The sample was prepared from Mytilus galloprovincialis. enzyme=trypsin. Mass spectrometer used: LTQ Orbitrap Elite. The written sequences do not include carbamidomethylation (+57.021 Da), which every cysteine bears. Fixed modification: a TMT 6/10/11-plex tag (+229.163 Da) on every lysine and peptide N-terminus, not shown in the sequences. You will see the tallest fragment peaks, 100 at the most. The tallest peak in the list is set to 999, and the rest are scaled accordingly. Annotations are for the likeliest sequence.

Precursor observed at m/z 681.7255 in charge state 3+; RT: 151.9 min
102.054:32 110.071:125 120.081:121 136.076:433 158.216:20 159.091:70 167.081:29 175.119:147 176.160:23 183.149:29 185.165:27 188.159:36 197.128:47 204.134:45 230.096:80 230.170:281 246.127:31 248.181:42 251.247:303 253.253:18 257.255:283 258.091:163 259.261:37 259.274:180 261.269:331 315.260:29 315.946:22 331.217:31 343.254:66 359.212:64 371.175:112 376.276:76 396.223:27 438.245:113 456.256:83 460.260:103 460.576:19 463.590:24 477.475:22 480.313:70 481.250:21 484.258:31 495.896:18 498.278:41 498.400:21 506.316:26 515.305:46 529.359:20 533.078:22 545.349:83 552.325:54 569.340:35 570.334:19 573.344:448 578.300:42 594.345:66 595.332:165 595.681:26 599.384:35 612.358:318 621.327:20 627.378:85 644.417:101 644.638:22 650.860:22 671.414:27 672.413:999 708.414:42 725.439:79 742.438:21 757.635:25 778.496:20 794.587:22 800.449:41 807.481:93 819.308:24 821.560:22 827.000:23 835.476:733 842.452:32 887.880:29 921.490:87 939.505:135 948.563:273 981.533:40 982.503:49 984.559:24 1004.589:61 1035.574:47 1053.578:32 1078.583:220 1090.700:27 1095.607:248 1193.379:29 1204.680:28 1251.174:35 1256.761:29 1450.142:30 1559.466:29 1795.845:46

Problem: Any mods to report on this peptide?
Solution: No reportable modification.

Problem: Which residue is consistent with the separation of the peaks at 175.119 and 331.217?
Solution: The gap amounts to 156.098; the matching residue is arginine (R) at residue mass 156.101.

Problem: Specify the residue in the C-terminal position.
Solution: It is arginine (R).

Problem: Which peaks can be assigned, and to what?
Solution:
m/z 175.119: y1 +R
m/z 331.217: y2 +R
m/z 515.305: y4 +PS
m/z 612.358: y5 +P
m/z 725.439: y6 +I
m/z 1095.607: y9 +PCI
m/z 359.212: b1 +E
m/z 460.260: b2 +T
m/z 573.344: b3 +L
m/z 672.413: b4 +V
m/z 835.476: b5 +Y
m/z 948.563: b6 +I
m/z 498.278: y4-NH3
m/z 594.345: y5-H2O
m/z 595.332: y5-NH3
m/z 708.414: y6-NH3
m/z 981.533: y8-NH3
m/z 1078.583: y9-NH3
m/z 545.349: a3
m/z 644.417: a4
m/z 807.481: a5
m/z 230.096: int(PC-CO)
m/z 258.091: int(PC)
m/z 371.175: int(IPC)
m/z 438.245: int(PPSR)
m/z 484.258: int(IPCI)
m/z 102.054: Imm-E
m/z 136.076: Imm-Y
m/z 230.170: whole tag

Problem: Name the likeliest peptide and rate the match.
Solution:
- ETLVYIPCIIPPSRR, 0.99

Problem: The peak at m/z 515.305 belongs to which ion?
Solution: m/z 515.305 represents y4, namely the last 4 residues (PSRR), charge 1+.